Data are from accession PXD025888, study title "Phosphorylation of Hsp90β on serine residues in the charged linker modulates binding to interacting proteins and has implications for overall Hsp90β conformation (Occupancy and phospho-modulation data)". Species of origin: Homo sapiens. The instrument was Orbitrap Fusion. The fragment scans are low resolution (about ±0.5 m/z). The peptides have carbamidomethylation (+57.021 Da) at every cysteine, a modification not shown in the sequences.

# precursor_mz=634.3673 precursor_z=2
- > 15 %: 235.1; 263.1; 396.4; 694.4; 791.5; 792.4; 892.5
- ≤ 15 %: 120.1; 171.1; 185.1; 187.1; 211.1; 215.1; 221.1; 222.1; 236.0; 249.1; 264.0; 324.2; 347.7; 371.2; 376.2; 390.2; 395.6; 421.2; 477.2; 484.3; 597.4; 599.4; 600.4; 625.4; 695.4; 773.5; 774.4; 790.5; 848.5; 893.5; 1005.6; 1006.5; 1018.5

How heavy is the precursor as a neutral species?
That works out to 1266.720 Da: (m/z − 1.00728) × 2.

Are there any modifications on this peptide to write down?
Yes (a heavy SILAC label on R11).

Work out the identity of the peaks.
185.1 y(1) | 371.2 y(3) | 484.3 y(4) | 597.4 y(5) | 694.4 y(6) | 347.7 y(6)^2+ | 791.5 y(7) | 396.4 y(7)^2+ | 892.5 y(8) | 1005.6 y(9) | 263.1 b(2) | 376.2 b(3) | 477.2 b(4) | 773.5 y(7)-H2O | 235.1 a(2) | 625.4 parent-H2O^2+ | 120.1 imm. F | 695.4 y(6) M+1 | 792.4 y(7) M+1 | 893.5 y(8) M+1 | 1006.5 y(9) M+1

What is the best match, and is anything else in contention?
DFLTPPLLSVR[Label:13C(6)15N(4)] (confidence 0.99)

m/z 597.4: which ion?
m/z 597.4: y(5), the last 5 residues (LLSVR), charge 1+.

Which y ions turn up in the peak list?
y1, y3, y4, y5, y6, y7, y8 and y9.